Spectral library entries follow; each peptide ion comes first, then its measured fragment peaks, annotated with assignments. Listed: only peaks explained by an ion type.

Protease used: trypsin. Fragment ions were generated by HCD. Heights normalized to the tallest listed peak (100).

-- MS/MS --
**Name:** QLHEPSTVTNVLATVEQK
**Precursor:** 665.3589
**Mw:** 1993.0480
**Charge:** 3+
147.113[9] y1
173.129[12] TV-28 internal
186.124[11] NV-28 internal
201.124[13] TV internal
214.119[7] NV internal
216.098[40] TN internal
257.161[12] y2-18
258.110[6] EQ internal
258.145[24] y2-17
267.109[13] HE internal
275.172[24] y2
294.152[6] b5-18^2
315.167[16] VTN internal
362.182[12] b3-17
386.204[29] y3-18
388.191[13] b7-18^2
401.204[7] ATVE internal
404.214[23] y3
437.725[8] b8-18^2
446.731[6] b8^2
488.249[26] b9-18^2
490.243[16] b4-18
491.226[21] b4-17
497.250[8] b9^2
503.284[20] y4
508.253[29] b4
545.270[16] b10-18^2
554.275[10] b10^2
594.804[6] b11-18^2
595.298[11] b11-17^2
603.810[11] b11^2
604.331[45] y5
675.369[93] y6
692.341[7] b6
775.374[29] b7-18
788.452[100] y7
793.385[33] b7
874.446[11] b8-18
875.431[8] b8-17
887.523[17] y8
892.454[23] b8
975.493[13] b9-18
993.503[8] b9
1001.562[13] y9
1089.536[9] b10-18
1090.526[12] b10-17
1102.622[7] y10
1107.544[18] b10
Certainty: high, 99%

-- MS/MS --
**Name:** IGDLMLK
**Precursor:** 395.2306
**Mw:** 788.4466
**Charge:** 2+
84.081[5] imm K-17
86.097[100] imm L/I
104.053[2] imm M
129.102[5] y1-18
130.086[4] y1-17
143.118[2] a2
147.113[7] y1
171.113[1] b2
245.131[2] LM internal
260.197[4] y2
286.140[5] b3
391.236[1] y3
504.322[2] y4
676.371[5] y6
Certainty: high, 99%

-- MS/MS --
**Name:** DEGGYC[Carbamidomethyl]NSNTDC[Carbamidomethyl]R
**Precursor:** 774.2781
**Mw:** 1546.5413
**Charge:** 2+
133.043[22] imm C(cam)
136.076[54] imm Y
175.119[43] y1
217.082[59] a2
245.077[28] b2
335.149[82] y2
359.120[50] b4
450.177[28] y3
551.223[29] y4
665.262[38] y5
752.298[35] y6
866.344[52] y7
1026.367[100] y8
Certainty: high, 99%